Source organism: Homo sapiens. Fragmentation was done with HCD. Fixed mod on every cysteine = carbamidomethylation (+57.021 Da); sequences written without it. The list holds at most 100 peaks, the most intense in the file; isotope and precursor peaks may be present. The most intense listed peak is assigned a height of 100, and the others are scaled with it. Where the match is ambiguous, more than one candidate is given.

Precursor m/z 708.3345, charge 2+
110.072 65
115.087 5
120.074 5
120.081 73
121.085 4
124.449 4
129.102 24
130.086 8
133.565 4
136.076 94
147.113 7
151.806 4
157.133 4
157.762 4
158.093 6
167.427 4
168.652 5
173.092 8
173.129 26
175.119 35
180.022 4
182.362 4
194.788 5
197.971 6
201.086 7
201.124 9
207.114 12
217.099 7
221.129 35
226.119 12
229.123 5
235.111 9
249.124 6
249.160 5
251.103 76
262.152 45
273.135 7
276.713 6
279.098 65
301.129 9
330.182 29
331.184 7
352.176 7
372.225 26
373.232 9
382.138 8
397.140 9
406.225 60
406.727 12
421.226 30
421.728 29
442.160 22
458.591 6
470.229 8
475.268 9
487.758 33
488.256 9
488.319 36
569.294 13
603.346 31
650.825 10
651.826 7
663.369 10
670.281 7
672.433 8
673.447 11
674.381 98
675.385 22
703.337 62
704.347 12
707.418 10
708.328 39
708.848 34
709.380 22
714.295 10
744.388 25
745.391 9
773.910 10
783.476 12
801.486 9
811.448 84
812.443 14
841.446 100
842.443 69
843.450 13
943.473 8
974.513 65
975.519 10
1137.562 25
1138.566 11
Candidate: DYYYHADLLSR, confident
Mods: none; Formula: C65H90N16O20; Error: +1.9 ppm; Matched intensity: 50%; Bond coverage: 9 of 10; Protein match: Oxysterol-binding protein-related protein 5 (OSBPL5, Q9H0X9); Protein positions: 405-415
What each peak is:
- y1, 175.119
- y2, 262.152
- y4, 488.319
- y5, 603.346
- y6, 674.381
- y7, 811.448
- y7^2, 406.225
- y8, 974.513
- y8^2, 487.758
- y9, 1137.562
- y9^2, 569.294
- y10^2, 650.825
- b2, 279.098
- b3, 442.160
- y1-NH3, 158.093
- a2, 251.103
- internal LS-CO, 173.129
- internal LS, 201.124
- internal YH-CO, 273.135
- internal YH, 301.129
- H immonium, 110.072
- Y immonium, 136.076
- y7^2 iso1, 406.727
- y8^2 iso1, 488.256
- y6 iso1, 675.385
- y8 iso1, 975.519
- y9 iso1, 1138.566